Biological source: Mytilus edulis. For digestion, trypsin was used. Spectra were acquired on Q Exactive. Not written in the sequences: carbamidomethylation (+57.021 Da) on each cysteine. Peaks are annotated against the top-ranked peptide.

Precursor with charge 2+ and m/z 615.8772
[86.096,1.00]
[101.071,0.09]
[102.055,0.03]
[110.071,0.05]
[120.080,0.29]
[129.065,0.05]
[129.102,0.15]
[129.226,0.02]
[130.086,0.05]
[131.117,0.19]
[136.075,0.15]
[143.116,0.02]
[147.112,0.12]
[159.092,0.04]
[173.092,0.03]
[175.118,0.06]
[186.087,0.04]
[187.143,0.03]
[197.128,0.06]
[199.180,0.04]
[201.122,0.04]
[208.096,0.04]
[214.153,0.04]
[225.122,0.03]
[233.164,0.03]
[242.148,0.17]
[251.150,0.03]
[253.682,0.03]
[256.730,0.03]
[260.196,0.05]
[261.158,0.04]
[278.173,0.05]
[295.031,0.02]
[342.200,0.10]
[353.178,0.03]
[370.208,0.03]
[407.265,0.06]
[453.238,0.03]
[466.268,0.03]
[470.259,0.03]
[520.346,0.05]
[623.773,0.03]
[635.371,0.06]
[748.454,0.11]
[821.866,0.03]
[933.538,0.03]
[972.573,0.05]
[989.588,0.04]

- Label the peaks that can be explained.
  y1 +K at 147.11, y2 +I at 260.20, y3 +F at 407.27, y4 +I at 520.35, y5 +D at 635.37, y6 +L at 748.45, y8 +QL at 989.59, b2 +LQ at 242.15, b3 +Q at 370.21, y1-18 at 129.10, y1-17 at 130.09, y8-17 at 972.57, b2-17 at 225.12, b3-17 at 353.18, b4-17 at 466.27, a2 at 214.15, int(IF-28) at 233.16, int(IF) at 261.16, int(LLD) at 342.20, int(QLLD) at 470.26, L/I immonium at 86.10, Q immonium at 101.07, F immonium at 120.08

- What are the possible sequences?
  - LQQLLDIFIK, 0.99